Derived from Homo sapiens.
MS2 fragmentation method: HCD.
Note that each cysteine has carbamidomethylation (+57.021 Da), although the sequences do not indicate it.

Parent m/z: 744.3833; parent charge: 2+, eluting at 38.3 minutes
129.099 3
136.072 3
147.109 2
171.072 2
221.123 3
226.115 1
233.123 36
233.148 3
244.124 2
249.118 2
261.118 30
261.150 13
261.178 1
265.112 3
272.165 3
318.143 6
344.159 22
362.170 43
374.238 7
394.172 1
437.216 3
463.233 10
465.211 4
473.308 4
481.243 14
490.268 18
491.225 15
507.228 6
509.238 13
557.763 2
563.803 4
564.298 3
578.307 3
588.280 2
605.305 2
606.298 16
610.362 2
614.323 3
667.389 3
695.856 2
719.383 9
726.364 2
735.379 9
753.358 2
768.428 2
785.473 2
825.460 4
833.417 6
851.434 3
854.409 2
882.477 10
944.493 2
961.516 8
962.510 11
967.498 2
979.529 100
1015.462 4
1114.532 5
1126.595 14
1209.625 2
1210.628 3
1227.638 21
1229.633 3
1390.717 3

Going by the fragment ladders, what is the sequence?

From precursor m/z 744.3833 and charge 2+, the neutral mass comes to 1486.752 Da.

We read the y series from the C-terminus, starting from water plus a proton (19.018):
y(n) 374.238: +355.220 = a gap, not read here
y(n) 473.308: +99.070 = V
y(n) 610.362: +137.054 = H
y(n) 667.389: +57.027 = G
y(n) 768.428: +101.039 = T
y(n) 825.460: +57.032 = G
y(n) 882.477: +57.017 = G
y(n) 979.529: +97.052 = P
y(n) 1126.595: +147.066 = F
y(n) 1390.717: +264.122 = a gap that fits T + Y (order open)
Between the last y ion and the whole peptide (MH+): 97.04 = P

Starting from a proton (1.007), the b series reads from the N-terminus:
b(n) 362.170: +361.163 = a gap, not read here
b(n) 509.238: +147.068 = F
b(n) 606.298: +97.060 = P
b(n) 1015.462: +409.164 = a gap, not read here
b(n) 1114.532: +99.070 = V
Delta mass, final b ion to full peptide (MH+ minus water): 355.22 = a gap, not read here

Partial sequence: P[gap 264.122]FPGGTGHV[gap 355.220].

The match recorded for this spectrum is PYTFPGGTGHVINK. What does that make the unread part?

Gap 264.122 -> YT (264.111)
Gap 355.220 -> INK (355.222)
Whole peptide: calculated 1486.757 Da, measured 1486.752.

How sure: almost certain
Peak annotations:
b(3)-H2O	344.159
b(3)	362.170
y(3)	374.238
y(4)	473.308
a(4)	481.243
y(10) 2+	490.268
b(4)-H2O	491.225
int. PGGTGH	507.228
b(4)	509.238
b(11) 2+	557.763
y(11) 2+	563.803
b(5)-H2O	588.280
b(12)-H2O 2+	605.305
b(5)	606.298
y(5)	610.362
y(6)	667.389
y(13) 2+	695.856
precursor-H2O 2+	735.379
y(7)	768.428
y(8)	825.460
y(9)	882.477
y(10)-H2O	961.516
y(10)-NH3	962.510
y(10)	979.529
b(10)	1015.462
b(11)	1114.532
y(11)	1126.595
b(12)-H2O	1209.625
y(12)-NH3	1210.628
y(13)	1390.717